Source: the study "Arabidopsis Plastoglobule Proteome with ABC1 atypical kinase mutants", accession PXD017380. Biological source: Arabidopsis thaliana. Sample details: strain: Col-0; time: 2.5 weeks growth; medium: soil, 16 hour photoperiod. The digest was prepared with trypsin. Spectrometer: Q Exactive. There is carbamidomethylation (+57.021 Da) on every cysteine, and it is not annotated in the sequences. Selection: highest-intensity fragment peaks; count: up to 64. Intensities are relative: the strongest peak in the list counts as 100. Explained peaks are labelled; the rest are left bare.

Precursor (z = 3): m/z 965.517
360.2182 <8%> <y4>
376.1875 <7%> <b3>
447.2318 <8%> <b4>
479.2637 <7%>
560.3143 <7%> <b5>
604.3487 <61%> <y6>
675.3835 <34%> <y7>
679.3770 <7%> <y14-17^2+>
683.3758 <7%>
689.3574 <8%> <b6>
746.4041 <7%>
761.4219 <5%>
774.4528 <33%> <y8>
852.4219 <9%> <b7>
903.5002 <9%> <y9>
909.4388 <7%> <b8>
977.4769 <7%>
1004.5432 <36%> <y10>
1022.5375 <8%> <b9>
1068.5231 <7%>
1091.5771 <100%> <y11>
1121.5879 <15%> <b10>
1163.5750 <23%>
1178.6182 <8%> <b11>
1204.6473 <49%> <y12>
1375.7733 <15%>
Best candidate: VFEALEYGLVGVNEGLISTEVAPFGGVK
How sure: 0.99
Modifications: none
Explained intensity: 84%
Bonds covered: 17 of 27
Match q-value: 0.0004
Observed mass: 2893.529 Da